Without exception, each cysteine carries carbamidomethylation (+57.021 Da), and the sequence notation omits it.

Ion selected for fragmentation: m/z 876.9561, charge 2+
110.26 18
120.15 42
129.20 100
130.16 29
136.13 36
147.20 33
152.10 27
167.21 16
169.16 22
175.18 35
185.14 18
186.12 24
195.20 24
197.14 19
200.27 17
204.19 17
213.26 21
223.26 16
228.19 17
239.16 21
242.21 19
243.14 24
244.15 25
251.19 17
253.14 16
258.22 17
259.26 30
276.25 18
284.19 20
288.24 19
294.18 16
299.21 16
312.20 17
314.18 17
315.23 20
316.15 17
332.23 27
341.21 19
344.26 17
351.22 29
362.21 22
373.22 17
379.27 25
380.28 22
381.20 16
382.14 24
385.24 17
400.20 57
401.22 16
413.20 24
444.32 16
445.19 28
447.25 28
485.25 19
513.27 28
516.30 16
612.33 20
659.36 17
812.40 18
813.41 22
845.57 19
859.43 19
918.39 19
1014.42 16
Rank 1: FDHLVKEDTGFIGFK
How sure: 99%
Molecular formula: C83H121N19O23
Theoretical neutral mass: 1751.8883 Da
Precursor error: +5.3 ppm
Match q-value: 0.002
Protein: NAD-dependent dihydropyrimidine dehydrogenase subunit PreA (preA, Q8X643)
Position in protein: 61-75
Organism: Escherichia coli
Order not shown by the fragments: F1-H3, K6-D8, T9-I12
Labelled peaks: H immonium 110.26; y1-H2O 129.20; y1 147.20; y2-H2O 276.25; y2 294.18; y3 351.22; b3-H2O 382.14; y7^2 385.24; b3 400.20; b3 isotope 401.22; y4-NH3 447.25; a4 485.25; b4 513.27; b5 612.33

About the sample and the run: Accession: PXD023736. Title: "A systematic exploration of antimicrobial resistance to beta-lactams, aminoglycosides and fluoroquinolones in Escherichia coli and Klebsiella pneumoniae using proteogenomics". The sample analysed here came from Escherichia coli. The sample: material: cell pellet; medium: Mueller-Hinton II broth; time: overnight culture. Digest: trypsin. Acquisition details: instrument Orbitrap Fusion Lumos, fragmentation HCD. Expect fragment mass errors of up to 0.5 m/z.